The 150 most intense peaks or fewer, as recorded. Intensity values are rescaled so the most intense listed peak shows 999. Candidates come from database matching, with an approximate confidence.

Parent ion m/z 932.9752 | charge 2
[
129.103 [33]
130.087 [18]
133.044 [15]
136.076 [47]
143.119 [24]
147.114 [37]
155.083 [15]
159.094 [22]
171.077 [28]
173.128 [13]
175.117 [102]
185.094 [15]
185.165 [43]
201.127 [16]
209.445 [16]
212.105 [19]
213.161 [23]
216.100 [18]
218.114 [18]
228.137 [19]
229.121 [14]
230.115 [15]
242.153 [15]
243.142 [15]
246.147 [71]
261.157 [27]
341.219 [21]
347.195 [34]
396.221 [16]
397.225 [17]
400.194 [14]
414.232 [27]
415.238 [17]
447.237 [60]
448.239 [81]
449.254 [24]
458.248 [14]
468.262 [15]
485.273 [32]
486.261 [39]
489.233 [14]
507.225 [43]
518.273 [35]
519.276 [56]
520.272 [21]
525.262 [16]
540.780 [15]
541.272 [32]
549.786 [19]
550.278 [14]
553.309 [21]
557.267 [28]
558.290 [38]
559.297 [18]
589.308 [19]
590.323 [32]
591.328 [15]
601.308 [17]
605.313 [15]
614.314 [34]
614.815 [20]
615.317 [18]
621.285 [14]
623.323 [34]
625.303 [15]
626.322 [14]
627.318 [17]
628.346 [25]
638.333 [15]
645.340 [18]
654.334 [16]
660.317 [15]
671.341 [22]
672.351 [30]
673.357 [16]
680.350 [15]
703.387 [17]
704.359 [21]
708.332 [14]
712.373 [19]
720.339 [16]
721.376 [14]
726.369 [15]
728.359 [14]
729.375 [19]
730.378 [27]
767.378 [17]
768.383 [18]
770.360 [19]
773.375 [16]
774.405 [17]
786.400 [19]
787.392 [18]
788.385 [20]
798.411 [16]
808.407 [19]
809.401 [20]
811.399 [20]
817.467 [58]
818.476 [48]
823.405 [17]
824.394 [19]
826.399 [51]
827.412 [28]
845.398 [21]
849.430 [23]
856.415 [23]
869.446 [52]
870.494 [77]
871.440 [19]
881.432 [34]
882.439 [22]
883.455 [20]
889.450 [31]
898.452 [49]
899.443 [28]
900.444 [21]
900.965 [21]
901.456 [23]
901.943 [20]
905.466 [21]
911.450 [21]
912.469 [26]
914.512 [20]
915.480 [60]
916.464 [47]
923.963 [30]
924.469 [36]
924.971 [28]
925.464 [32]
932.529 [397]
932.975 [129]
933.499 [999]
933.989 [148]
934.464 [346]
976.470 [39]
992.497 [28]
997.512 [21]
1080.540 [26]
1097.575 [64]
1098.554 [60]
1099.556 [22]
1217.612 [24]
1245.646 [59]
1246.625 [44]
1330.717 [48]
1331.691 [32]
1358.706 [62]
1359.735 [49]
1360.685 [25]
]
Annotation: 246.147 y2; 347.195 y3; 507.225 y4; 767.378 y6; 654.334 y12^2+; 889.450 y16^2+; 216.100 b2; 558.290 b5; 712.373 b7; 898.452 b9; 997.512 b10; 1098.554 b11; 549.786 b11^2+; 1245.646 b12; 623.323 b12^2+; 1358.706 b13; 228.137 y2-H2O; 229.121 y2-NH3; 773.375 y14-NH3^2+; 541.272 b5-NH3; 638.333 b6-NH3; 881.432 b9-NH3; 1080.540 b11-H2O; 540.780 b11-H2O^2+; 614.314 b12-H2O^2+; 671.341 b13-NH3^2+; 1330.717 a13; 923.963 parent-H2O^2+; 932.975 parent^2+; 133.044 imm(C(cam)); 559.297 b5 13C; 614.815 b12-H2O^2+ 13C; 615.317 b12-H2O^2+ 13C2; 882.439 b9-NH3 13C; 924.469 parent-H2O^2+ 13C; 924.971 parent-H2O^2+ 13C2; 1099.556 b11 13C
Peptide call: SQSVRPGADVTFIC[Carbamidomethyl]TAK[Formyl], probability 40%; SQSVRPGADVTFIC[Carbamidomethyl]T[Formyl]AK, probability 35%
The site of the modification is ambiguous.

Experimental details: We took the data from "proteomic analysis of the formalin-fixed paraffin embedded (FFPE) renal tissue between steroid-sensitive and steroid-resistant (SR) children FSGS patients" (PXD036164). The sample derives from Homo sapiens. Sample details: material: kidney biopsy, formalin-fixed paraffin-embedded; clinical group: focal segmental glomerulosclerosis (children). Digestion of the proteins employed trypsin. How were the spectra acquired? On Q Exactive HF, using HCD.